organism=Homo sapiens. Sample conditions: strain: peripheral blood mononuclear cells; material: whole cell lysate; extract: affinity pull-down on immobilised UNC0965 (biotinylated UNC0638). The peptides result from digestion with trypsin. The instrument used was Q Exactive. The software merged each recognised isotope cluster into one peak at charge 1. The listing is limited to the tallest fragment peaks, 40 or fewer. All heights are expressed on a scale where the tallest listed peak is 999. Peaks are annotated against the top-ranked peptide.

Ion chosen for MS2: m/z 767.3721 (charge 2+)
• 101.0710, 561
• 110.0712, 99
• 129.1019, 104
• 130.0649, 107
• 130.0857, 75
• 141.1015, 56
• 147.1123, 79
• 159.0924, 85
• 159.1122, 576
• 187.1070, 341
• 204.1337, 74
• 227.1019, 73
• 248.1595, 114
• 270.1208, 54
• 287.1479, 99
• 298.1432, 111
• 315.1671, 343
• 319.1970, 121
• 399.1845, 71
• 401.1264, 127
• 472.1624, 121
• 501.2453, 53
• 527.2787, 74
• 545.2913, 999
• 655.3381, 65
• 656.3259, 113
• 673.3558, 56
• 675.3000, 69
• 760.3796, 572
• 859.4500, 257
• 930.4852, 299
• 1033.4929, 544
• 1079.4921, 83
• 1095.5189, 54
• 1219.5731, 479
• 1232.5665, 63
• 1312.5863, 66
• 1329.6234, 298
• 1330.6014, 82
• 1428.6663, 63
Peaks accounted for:
Imm-Q 101.0710
y1-H2O 129.1019
y1-NH3 130.0857
y1 147.1123
Imm-W 159.0924
a2 159.1122
b2 187.1070
int(PE) 227.1019
y2 248.1595
b3 315.1671
y3 319.1970
int(PEAT) 399.1845
b4 501.2453
y5-H2O 527.2787
y5 545.2913
y6-H2O 655.3381
y6-NH3 656.3259
y6 673.3558
y7 760.3796
y8 859.4500
y9 930.4852
y10 1033.4929
y11 1219.5731
y12-H2O 1329.6234
y12-NH3 1330.6014
Sequences that fit:
#1 SVQWCAVSQPEATK (prob. 99%)
Monoisotopic mass: 1532.7293 Da
Precursor error: +0.2 ppm
Intensity explained: 84%
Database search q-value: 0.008
Protein: Lactotransferrin (LTF, P02788)
Protein's organism: Homo sapiens
Measured neutral mass: 1532.730 Da
Residues the ladder does not order: S1-V2, P10-E11